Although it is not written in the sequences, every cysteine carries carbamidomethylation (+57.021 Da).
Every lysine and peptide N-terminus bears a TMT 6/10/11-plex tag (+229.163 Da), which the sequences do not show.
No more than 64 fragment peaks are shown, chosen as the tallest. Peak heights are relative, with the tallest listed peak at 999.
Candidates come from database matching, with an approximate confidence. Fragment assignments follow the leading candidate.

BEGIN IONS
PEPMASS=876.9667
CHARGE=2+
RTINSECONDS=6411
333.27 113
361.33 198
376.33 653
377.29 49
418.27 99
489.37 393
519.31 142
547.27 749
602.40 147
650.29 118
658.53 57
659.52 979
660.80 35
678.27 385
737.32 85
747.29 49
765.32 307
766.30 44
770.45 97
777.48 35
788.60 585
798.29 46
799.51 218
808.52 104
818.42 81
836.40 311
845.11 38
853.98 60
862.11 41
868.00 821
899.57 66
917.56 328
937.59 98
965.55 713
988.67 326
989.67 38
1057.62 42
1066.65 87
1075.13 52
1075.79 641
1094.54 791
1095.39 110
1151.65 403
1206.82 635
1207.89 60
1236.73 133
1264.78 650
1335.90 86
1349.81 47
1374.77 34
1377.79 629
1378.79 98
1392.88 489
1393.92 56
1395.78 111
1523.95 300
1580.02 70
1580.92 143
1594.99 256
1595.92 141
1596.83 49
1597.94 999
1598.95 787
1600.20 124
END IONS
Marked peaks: a1 333.27 | b1 361.33 | y1 376.33 | y1+i 377.29 | b2 418.27 | y2 489.37 | a3 519.31 | b3 547.27 | y3 602.40 | a4 650.29 | y4 659.52 | b4 678.27 | a5 737.32 | b5-H2O 747.29 | b5 765.32 | b5+i 766.30 | y5-H2O 770.45 | y5 788.60 | a6 808.52 | b6-H2O 818.42 | b6 836.40 | p-H2O^2 868.00 | y6-H2O 899.57 | y6 917.56 | a7 937.59 | b7 965.55 | y7 988.67 | y7+i 989.67 | y8-H2O 1057.62 | a8 1066.65 | y8 1075.79 | b8 1094.54 | b8+i 1095.39 | b9 1151.65 | y9 1206.82 | y9+i 1207.89 | a10 1236.73 | b10 1264.78 | y10 1335.90 | a11 1349.81 | y11-H2O 1374.77 | b11 1377.79 | b11+i 1378.79 | y11 1392.88 | y11+i 1393.92
Peptide: MGEMSAEEGLLK, probability 0.99
PTMs: only the fixed ones
Error: -0.9 ppm
Explained intensity: 79%
Species: Paratrimastix pyriformis

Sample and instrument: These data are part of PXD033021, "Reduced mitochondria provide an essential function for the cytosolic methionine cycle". Sample source (organism): Paratrimastix pyriformis. Sample conditions: material: cells; tmt channels: differential centrifugation subcellular fractions (LOPIT). The digest was prepared with trypsin. MS2 spectra: CID, acquired on Orbitrap Fusion. Fragments were measured at unit resolution, so match them within 0.5 m/z.